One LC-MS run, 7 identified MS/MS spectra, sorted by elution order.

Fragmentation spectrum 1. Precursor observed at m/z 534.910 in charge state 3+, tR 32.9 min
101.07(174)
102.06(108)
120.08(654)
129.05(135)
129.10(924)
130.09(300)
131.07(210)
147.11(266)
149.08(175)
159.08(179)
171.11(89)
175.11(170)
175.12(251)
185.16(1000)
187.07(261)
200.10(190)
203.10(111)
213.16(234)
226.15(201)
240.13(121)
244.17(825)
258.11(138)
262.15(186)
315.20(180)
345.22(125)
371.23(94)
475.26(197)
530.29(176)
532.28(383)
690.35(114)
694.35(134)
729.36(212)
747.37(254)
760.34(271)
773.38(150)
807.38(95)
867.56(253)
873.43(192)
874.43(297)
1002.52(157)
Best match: QTSAM(+15.99)SSFGGTGGGSVR (90%)
Explained intensity: 22% | Backbone bonds with an ion: 5 of 16 | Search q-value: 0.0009
Ions assigned:
101.07: a1
120.08: Imm-F
175.12: y1
475.26: y5
532.28: y6
690.35: y8
729.36: y9-H2O
747.37: y9

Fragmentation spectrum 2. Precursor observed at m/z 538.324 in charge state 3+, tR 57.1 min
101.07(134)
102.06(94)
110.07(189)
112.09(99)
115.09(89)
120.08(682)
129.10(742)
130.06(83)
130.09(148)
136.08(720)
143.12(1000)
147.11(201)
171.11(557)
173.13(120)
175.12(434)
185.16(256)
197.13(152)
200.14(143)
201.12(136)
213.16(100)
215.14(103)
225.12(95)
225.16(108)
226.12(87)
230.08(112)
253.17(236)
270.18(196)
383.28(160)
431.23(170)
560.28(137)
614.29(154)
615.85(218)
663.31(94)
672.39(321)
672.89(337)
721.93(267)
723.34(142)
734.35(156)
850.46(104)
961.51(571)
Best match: GLVLLRPPTSLQYR (90%)
Explained intensity: 57% | Backbone bonds with an ion: 5 of 13 | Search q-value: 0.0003
Ions assigned:
101.07: Imm-Q
112.09: Imm-R-NH3
136.08: Imm-Y
143.12: a2
171.11: b2
173.13: int SL-CO
175.12: y1
185.16: int LV-CO
201.12: int SL
213.16: int LV
270.18: b3
383.28: int LLR
615.85: y10++
672.39: y11++
672.89: y11++ 13C
721.93: y12++
961.51: y8

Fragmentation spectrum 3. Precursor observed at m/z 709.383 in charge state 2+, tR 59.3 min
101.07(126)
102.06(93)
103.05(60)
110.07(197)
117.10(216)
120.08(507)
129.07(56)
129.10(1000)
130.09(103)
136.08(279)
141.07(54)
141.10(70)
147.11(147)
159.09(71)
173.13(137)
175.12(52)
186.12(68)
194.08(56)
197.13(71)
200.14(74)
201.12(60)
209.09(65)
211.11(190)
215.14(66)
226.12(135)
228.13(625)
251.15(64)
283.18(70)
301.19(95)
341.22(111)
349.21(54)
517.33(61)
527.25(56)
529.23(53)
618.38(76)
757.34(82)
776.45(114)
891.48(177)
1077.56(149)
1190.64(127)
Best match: VQLWDSATGTLVK (99%)
Explained intensity: 54% | Backbone bonds with an ion: 7 of 12 | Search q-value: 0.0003
Ions assigned:
101.07: Imm-Q
129.10: y1-H2O
130.09: y1-NH3
147.11: y1
159.09: Imm-W
200.14: a2
211.11: b2-NH3
228.13: b2
341.22: b3
517.33: y5
618.38: y6
776.45: y8
891.48: y9
1077.56: y10
1190.64: y11

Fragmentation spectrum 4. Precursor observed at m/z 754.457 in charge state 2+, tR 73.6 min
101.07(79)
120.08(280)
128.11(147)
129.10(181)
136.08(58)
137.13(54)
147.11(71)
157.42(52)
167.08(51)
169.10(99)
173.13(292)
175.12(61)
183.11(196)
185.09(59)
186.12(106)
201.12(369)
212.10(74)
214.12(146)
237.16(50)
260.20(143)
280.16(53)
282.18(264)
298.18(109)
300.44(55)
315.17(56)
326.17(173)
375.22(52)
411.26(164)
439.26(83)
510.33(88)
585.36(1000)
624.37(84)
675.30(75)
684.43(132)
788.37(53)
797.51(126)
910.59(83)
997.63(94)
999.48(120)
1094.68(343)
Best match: VTVNPSLLVPLDLK (99%)
Explained intensity: 78% | Backbone bonds with an ion: 10 of 13 | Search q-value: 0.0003
Ions assigned:
129.10: y1-H2O
147.11: y1
167.08: int PS-H2O
173.13: a2
183.11: b2-H2O
185.09: int PS
186.12: int VN-CO
201.12: b2
212.10: int NP
214.12: int VN
260.20: y2
280.16: int PSL-H2O
282.18: b3-H2O
298.18: int PSL
315.17: int TVN
326.17: int PLD
375.22: y3
411.26: int PSLL
439.26: int PLDL
510.33: int PSLLV
585.36: y5
684.43: y6
797.51: y7
910.59: y8
997.63: y9
1094.68: y10

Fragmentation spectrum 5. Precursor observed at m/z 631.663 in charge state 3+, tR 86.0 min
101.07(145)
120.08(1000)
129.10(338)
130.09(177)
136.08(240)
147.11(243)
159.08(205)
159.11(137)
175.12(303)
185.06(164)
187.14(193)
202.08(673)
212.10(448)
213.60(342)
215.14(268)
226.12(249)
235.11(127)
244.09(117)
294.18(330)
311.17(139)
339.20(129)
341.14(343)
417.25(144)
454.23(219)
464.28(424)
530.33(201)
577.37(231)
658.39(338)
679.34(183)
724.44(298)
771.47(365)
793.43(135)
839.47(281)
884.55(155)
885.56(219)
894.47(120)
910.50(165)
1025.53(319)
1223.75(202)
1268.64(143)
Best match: SNLPNVGSVDADFLGLFK (99%)
Explained intensity: 53% | Backbone bonds with an ion: 10 of 17 | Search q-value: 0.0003
Ions assigned:
120.08: Imm-F
129.10: y1-H2O
130.09: y1-NH3
147.11: y1
185.06: b2-NH3
202.08: b2
212.10: int PN
294.18: y2
311.17: int PNV
464.28: y4
577.37: y5
724.44: y6
839.47: y7
894.47: y17-H2O++
910.50: y8
1025.53: y9
1268.64: y12

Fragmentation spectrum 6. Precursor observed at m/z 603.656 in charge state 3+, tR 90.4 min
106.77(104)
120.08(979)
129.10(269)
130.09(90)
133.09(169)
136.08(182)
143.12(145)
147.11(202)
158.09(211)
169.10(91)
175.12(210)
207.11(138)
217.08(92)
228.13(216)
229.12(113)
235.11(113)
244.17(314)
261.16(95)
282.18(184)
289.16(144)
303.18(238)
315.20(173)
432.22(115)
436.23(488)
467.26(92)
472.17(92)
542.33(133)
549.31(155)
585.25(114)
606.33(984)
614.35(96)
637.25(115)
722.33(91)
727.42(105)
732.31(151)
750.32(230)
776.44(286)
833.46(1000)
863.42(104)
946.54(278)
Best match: FSADTDILLGGLGLFGGR (99%)
Explained intensity: 68% | Backbone bonds with an ion: 11 of 17 | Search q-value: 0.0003
Ions assigned:
120.08: Imm-F
158.09: y1-NH3
175.12: y1
207.11: a2
217.08: int DT
228.13: int LGG
229.12: int DI
235.11: b2
261.16: int LF
289.16: y3
436.23: y4
549.31: y5
606.33: y6
637.25: b6
722.33: a7
732.31: b7-H2O
750.32: b7
776.44: y8
833.46: y9
863.42: b8
946.54: y10

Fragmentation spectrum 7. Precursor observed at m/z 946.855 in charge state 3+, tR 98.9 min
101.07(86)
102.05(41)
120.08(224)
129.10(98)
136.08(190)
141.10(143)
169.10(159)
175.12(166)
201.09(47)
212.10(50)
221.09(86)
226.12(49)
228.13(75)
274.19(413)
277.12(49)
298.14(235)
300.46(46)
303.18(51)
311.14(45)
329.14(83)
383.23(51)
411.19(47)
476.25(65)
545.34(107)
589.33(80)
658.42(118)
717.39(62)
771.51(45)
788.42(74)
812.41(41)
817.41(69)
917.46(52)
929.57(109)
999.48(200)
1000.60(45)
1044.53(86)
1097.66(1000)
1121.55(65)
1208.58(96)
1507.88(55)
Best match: QEAVFELLGGISSPAEIPAGTILGLTVR (90%)
Explained intensity: 73% | Backbone bonds with an ion: 12 of 27 | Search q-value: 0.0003
Ions assigned:
101.07: a1
102.05: Imm-E
120.08: Imm-F
141.10: int PA-CO
169.10: int PA
175.12: y1
201.09: int EA
226.12: int PAG
228.13: int LGG
274.19: y2
277.12: int FE
298.14: int PAE
311.14: b3-H2O
329.14: b3
411.19: b4-NH3
545.34: y5
658.42: y6
771.51: y7
817.41: b7
929.57: y9
1000.60: y10
1044.53: b10
1097.66: y11
1507.88: y15

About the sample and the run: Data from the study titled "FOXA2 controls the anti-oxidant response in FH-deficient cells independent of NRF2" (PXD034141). The analysed material came from Mus musculus. Sample conditions: strain: Fh1-/- clone 1 cell line; material: cells; genotype: Fh1 knockout; time: 48 hours culture; extract: RIME immunoprecipitation, on-bead tryptic digest. The digesting enzyme was trypsin. Measured on Q Exactive HF (HCD).